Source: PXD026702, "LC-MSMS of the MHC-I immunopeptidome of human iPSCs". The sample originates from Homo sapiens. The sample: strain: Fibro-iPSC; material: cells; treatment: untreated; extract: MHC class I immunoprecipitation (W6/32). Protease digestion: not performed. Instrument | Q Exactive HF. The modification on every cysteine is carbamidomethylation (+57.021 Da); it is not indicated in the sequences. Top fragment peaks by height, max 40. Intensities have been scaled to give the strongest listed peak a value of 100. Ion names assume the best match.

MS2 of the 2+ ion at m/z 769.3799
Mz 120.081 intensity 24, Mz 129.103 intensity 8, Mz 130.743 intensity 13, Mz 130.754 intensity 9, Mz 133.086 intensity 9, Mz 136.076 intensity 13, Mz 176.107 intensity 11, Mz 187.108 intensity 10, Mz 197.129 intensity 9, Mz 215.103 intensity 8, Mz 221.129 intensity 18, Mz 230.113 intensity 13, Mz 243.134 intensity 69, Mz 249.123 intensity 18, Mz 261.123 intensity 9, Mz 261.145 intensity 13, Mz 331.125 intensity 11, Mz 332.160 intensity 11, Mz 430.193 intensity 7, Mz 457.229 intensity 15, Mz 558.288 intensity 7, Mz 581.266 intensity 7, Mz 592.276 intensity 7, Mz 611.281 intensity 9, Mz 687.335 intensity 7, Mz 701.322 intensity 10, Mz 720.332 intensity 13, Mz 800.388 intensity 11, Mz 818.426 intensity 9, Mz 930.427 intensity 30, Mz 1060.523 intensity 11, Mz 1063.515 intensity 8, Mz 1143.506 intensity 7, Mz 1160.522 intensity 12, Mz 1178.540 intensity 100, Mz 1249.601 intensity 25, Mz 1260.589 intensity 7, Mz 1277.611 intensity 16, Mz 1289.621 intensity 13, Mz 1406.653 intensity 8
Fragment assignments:
  261.15 y(2)
  818.43 y(7)
  1060.52 y(9)
  1289.62 y(11)
  249.12 b(2)
  592.28 b(5)
  720.33 b(6)
  1063.52 b(9)
  1178.54 b(10)
  1277.61 b(11)
  1406.65 b(12)
  243.13 y(2)-H2O
  457.23 y(4)-H2O
  687.34 y(12)-NH3^2
  332.16 b(3)-H2O
  1160.52 b(10)-H2O
  581.27 b(10)-NH3^2
  1260.59 b(11)-NH3
  221.13 a(2)
  187.11 int DV-CO
  215.10 int DV
  230.11 int TQ
  331.13 int SQD
  430.19 int SQDV
  120.08 immonium F
Interpretation: FTTQNQKSQDVEL
Posterior probability: 99%
Modifications: none
Chemical formula: C65H104N18O25
Calculated monoisotopic mass: 1536.7420 Da
Bonds covered: 8 of 12